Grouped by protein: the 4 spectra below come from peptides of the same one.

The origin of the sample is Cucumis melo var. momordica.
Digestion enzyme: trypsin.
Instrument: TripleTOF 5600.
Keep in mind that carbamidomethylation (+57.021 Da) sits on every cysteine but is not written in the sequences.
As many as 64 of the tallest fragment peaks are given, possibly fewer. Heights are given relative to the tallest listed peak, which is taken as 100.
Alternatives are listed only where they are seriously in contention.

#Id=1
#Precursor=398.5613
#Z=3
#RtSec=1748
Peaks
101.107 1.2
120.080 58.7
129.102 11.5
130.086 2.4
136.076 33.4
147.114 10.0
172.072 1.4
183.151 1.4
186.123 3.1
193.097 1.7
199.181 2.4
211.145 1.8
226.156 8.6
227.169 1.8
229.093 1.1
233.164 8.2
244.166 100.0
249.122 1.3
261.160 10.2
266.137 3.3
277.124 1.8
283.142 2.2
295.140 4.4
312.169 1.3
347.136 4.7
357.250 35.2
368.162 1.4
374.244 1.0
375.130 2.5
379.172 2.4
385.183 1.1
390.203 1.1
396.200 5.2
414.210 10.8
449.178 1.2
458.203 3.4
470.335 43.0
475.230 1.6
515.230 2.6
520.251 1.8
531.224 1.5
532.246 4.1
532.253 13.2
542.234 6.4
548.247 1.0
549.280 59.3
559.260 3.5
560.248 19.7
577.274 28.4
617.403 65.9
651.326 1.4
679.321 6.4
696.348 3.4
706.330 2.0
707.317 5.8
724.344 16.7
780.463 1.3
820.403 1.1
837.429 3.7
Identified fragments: y1 at 147.114; y2 at 244.166; y3 at 357.250; y4 at 470.335; y5 at 617.403; y6 at 780.463; b2 at 186.123; b5 at 414.210; b6 at 577.274; b7 at 724.344; b8 at 837.429; y1-H2O at 129.102; y1-NH3 at 130.086; y2-H2O at 226.156; b5-H2O at 396.200; b6-H2O at 559.260; b6-NH3 at 560.248; b7-H2O at 706.330; b7-NH3 at 707.317; b8-NH3 at 820.403; a6 at 549.280; a7 at 696.348; internal-GN at 172.072; internal-LP-CO at 183.151; internal-LP at 211.145; internal-GNG at 229.093; internal-FL-CO at 233.164; internal-FL at 261.160; internal-GYF at 368.162; internal-FLL at 374.244; immonium K at 101.107; immonium F at 120.080; immonium Y at 136.076
Leading candidate: GKGNGYFLLPK
ID confidence: 0.99

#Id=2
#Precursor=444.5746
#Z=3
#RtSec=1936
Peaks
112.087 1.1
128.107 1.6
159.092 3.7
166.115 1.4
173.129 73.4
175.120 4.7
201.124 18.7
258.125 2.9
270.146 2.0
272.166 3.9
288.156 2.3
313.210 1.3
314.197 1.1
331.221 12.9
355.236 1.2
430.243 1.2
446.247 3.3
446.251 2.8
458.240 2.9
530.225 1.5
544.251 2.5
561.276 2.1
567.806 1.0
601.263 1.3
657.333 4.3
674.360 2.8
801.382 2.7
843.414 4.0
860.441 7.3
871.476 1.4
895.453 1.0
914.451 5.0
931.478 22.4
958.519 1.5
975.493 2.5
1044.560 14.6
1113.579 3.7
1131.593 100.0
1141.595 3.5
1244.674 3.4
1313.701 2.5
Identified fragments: y1 at 175.120; y2 at 331.221; y2++ at 166.115; y3 at 446.247; y4 at 561.276; y5 at 674.360; y6 at 860.441; y7 at 931.478; y8 at 1044.560; y9 at 1131.593; y10 at 1244.674; b2 at 201.124; b3 at 288.156; y2-H2O at 313.210; y2-NH3 at 314.197; y4-NH3 at 544.251; y5-NH3 at 657.333; y6-NH3 at 843.414; y7-NH3 at 914.451; y9-H2O at 1113.579; b3-H2O at 270.146; a2 at 173.129; internal-AW at 258.125; internal-SIAW at 458.240; internal-WIDD at 530.225; immonium R-NH3 at 112.087; immonium W at 159.092
Leading candidate: SLSIAWIDDRR
ID confidence: 0.99

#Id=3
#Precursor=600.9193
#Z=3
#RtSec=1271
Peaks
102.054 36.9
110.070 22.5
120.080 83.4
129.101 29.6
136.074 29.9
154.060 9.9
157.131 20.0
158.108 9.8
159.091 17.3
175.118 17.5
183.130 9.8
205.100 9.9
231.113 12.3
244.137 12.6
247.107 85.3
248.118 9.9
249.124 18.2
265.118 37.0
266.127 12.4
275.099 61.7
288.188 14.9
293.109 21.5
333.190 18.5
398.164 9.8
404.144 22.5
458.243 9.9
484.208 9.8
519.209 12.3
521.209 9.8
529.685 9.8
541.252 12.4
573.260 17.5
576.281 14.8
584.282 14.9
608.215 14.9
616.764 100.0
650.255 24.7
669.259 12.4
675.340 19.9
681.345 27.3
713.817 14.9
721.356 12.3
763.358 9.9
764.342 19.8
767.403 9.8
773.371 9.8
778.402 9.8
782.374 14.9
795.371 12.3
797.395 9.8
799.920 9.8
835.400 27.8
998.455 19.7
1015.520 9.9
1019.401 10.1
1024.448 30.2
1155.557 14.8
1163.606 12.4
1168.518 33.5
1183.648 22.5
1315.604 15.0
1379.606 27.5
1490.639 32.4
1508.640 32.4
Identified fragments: y2 at 333.190; y6 at 721.356; y7 at 835.400; y8 at 998.455; y9++ at 573.260; y10++ at 616.764; y11 at 1379.606; y12 at 1508.640; b2 at 293.109; y1-H2O at 129.101; y9-CH4SO++ at 541.252; y11-CH4SO at 1315.604; y12-H2O at 1490.639; b2-H2O at 275.099; b3-H2O at 404.144; a1 at 102.054; a2 at 265.118; immonium H at 110.070; immonium F at 120.080; immonium Y at 136.074; immonium W at 159.091
Leading candidate: EYEFSM(+15.99)YNHGGHWK
ID confidence: 0.99

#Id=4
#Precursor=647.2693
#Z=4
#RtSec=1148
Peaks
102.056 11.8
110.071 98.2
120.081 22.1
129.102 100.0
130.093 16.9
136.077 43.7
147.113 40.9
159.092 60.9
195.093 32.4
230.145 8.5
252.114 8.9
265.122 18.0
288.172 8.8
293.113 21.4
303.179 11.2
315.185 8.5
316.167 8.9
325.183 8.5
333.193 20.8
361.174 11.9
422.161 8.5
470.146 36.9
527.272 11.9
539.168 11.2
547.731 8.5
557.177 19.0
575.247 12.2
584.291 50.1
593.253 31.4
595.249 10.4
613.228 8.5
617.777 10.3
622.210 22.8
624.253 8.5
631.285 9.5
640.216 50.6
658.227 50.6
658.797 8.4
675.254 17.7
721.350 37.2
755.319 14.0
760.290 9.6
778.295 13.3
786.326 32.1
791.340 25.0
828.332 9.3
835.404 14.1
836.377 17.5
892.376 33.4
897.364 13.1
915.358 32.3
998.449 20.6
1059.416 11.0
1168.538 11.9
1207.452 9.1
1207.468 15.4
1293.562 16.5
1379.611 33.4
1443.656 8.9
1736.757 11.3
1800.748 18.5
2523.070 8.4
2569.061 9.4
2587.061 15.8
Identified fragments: y1 at 147.113; y2 at 333.193; y4 at 527.272; y5 at 584.291; y6 at 721.350; y6++ at 361.174; y7 at 835.404; y8 at 998.449; y11 at 1379.611; y14 at 1800.748; b4 at 470.146; b5 at 557.177; b6 at 658.227; b7 at 786.326; b8 at 915.358; b10 at 1207.468; y1-H2O at 129.102; y2-NH3 at 316.167; y14-NH3++ at 892.376; b5-H2O at 539.168; b6-H2O at 640.216; b8-H2O at 897.364; internal-EY at 293.113; immonium E at 102.056; immonium H at 110.071; immonium F at 120.081; immonium Y at 136.077; immonium W at 159.092
Leading candidate: HGCDSTKEYEFSM(+15.99)YNHGGHWK
ID confidence: 0.99

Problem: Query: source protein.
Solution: Protein PHLOEM PROTEIN 2-LIKE A1-like (E5676_scaffold1317G00730, A0A5D3BZV6).

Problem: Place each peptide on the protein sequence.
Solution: GKGNGYFLLPK (10-20), SLSIAWIDDRR (21-31), HGCDSTKEYEFSMYNHGGHWK (132-152), EYEFSMYNHGGHWK (139-152).

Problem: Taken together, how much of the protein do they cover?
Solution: 43 of 171 residues covered (25%).